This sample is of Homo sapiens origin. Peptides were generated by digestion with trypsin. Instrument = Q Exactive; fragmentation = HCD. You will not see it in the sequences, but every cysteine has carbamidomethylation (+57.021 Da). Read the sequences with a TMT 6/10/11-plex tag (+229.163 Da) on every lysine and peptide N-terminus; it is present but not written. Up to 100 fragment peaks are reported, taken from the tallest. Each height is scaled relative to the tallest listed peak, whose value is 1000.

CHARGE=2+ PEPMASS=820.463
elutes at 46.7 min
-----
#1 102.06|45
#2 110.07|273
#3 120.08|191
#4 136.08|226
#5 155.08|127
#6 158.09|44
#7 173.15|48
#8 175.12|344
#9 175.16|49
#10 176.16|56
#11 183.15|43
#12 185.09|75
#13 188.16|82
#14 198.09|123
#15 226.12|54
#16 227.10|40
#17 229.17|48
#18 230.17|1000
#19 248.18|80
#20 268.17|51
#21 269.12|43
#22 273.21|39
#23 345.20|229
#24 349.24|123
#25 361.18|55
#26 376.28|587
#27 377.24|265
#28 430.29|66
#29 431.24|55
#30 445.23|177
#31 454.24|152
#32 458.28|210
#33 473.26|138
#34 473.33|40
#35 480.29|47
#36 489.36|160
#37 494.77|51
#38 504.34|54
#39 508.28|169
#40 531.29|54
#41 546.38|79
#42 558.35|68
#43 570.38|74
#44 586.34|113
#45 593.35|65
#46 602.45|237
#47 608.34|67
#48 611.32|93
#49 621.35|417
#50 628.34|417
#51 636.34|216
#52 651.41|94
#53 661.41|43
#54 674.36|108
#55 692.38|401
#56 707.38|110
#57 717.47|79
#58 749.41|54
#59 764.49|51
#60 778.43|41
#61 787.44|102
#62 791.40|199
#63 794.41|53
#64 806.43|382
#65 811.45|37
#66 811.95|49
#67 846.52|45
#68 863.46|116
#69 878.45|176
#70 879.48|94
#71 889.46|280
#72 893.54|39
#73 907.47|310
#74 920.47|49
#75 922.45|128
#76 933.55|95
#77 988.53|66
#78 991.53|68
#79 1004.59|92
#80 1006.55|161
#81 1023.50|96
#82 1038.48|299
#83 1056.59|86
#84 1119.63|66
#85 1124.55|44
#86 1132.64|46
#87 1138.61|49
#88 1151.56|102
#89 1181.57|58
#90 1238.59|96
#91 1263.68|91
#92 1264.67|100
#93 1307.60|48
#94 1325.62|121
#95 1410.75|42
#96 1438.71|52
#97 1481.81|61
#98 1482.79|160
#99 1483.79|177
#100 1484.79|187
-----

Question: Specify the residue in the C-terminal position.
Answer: The residue is lysine (K).

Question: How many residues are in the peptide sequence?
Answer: Peptide length = 10 residues.

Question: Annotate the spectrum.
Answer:
m/z 376.28: y1
m/z 489.36: y2
m/z 602.45: y3
m/z 717.47: y4
m/z 846.52: y5
m/z 933.55: y6
m/z 1004.59: y7
m/z 1132.64: y8
m/z 1263.68: y9
m/z 377.24: b1
m/z 508.28: b2
m/z 636.34: b3
m/z 707.38: b4
m/z 794.41: b5
m/z 1038.48: b7
m/z 1151.56: b8
m/z 349.24: a1
m/z 480.29: a2
m/z 608.34: a3
m/z 811.45: p-H2O(2+)
m/z 811.95: p-NH3(2+)
m/z 102.06: Imm-E
m/z 120.08: Imm-F
m/z 230.17: intact tag

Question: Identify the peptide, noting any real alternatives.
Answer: FMQASEDLLK (confidence 99%)